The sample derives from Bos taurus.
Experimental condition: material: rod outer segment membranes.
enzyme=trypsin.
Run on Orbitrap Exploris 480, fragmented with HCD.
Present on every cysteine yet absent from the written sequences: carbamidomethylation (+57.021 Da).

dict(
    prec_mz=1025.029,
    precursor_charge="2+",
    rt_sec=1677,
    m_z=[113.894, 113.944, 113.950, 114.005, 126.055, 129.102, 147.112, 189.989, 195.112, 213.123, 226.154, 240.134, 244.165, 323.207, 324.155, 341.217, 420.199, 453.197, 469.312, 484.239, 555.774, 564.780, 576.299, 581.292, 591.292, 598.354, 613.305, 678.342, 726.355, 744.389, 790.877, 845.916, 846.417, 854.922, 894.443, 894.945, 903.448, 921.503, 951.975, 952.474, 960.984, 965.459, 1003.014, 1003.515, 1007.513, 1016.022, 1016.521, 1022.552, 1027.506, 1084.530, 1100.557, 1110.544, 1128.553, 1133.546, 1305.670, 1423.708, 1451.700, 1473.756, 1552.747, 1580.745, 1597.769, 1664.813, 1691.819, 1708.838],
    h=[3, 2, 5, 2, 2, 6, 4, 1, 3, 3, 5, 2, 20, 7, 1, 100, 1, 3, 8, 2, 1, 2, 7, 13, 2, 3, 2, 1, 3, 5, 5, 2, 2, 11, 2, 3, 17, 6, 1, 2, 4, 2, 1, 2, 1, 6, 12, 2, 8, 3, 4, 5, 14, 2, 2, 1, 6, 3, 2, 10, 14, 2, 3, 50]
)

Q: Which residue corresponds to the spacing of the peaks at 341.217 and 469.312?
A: The step is 128.095; lysine (K) has residue mass 128.095 and matches it.

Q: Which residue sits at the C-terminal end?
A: That is lysine (K).

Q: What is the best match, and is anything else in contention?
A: GAGPHRPAPGETPPEEKPPK
Assignment confidence: 0.99

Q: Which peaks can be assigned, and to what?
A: y3 at 341.217 | b17 at 1708.838 | y2 at 244.165 | b18^2 at 903.448 | b12 at 1128.553 | internal-PPEEK at 581.292 | precursor-NH3^2 at 1016.521 | b17^2 at 854.922 | b16 at 1580.745 | b11 at 1027.506 | y4 at 469.312 | b6 at 576.299 | y3-H2O at 323.207 | y1-H2O at 129.102 | b15 at 1451.700 | y8 at 921.503 | precursor-H2O^2 at 1016.022 | b16^2 at 790.877 | y2-H2O at 226.154 | b12-H2O at 1110.544 | b8 at 744.389 | y1 at 147.112 | a12 at 1100.557 | y14 at 1473.756 | internal-PPEE at 453.197 | b15^2 at 726.355 | internal-PP at 195.112 | b17-NH3 at 1691.819 | y5 at 598.354 | b18-H2O^2 M+1 at 894.945 | y9 at 1022.552 | b18-H2O^2 at 894.443 | b17-NH3^2 at 846.417 | b13^2 at 613.305 | a16 at 1552.747 | b17-H2O^2 at 845.916 | b19^2 M+1 at 952.474 | b12^2 at 564.780 | internal-PEEK at 484.239 | y12 at 1305.670 | internal-PPE at 324.155 | internal-PPEEKP at 678.342 | b5 at 420.199 | b12-H2O^2 at 555.774 | b19^2 at 951.975 | a15 at 1423.708

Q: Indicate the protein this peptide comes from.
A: Rod outer segment membrane protein 1 (ROM1, P52205), residues 326 to 345.

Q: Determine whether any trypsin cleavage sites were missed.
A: Count: 0.

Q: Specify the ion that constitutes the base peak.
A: Peak at m/z 341.217, assigned y3: the last 3 residues (PPK), charge 1+.